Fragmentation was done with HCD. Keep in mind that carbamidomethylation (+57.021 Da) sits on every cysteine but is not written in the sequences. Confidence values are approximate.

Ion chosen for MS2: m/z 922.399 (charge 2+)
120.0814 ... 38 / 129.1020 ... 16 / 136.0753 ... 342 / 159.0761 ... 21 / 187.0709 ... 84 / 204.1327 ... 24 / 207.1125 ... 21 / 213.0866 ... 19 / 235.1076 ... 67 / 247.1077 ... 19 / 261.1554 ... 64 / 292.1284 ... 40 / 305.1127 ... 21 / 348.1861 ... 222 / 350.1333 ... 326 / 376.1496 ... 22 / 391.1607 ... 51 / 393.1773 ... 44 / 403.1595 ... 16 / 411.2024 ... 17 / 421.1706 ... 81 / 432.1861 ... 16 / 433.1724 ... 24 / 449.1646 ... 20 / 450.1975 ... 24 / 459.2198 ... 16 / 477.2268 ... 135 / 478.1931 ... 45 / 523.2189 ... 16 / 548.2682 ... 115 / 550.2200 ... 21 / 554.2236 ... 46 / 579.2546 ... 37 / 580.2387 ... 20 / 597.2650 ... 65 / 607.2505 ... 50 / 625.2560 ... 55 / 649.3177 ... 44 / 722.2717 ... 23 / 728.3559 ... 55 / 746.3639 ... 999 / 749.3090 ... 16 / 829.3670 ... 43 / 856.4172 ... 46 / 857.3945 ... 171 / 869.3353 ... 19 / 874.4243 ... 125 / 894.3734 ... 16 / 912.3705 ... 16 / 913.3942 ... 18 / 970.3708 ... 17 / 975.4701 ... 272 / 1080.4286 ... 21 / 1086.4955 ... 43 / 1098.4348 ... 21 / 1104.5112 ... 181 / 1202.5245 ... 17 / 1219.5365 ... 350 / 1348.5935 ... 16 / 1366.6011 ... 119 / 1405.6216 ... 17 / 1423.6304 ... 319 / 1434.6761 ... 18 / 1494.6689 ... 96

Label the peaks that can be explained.
immonium F 120.0814; y1-H2O 129.1020; immonium Y 136.0753; a2 159.0761; b2 187.0709; y2 204.1327; int(YA-CO) 207.1125; int(YA) 235.1076; y3 261.1554; int(YAG) 292.1284; y4 348.1861; b3 350.1333; int(AGFD) 391.1607; a4 393.1773; b4-H2O 403.1595; b4 421.1706; int(GFDE) 449.1646; a5 450.1975; y5-H2O 459.2198; y5 477.2268; b5 478.1931; y6 548.2682; a6 597.2650; b6-H2O 607.2505; b6 625.2560; y7 649.3177; b7-H2O 722.2717; y8-H2O 728.3559; y8 746.3639; y16++ 829.3670; y9-H2O 856.4172; y9-NH3 857.3945; b8 869.3353; y9 874.4243; prec-H2O++ 913.3942; b9 970.3708; y10 975.4701; b10-H2O 1080.4286; y11-H2O 1086.4955; b10 1098.4348; y11 1104.5112; y12-NH3 1202.5245; y12 1219.5365; y13-H2O 1348.5935; y13 1366.6011; y14-H2O 1405.6216; y14 1423.6304; y15 1494.6689

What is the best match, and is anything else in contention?
GEYAGFDETQPTAESGGK
Reliability: 99%
Also possible: -

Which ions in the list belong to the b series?
b2, b3, b4, b5, b6, b8, b9 and b10.

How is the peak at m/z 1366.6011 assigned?
The peak at m/z 1366.6011 is y13: the last 13 residues (FDETQPTAESGGK), charge 1+.

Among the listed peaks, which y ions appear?
y2, y3, y4, y5, y6, y7, y8, y9, y10, y11, y12, y13, y14, y15 and y16.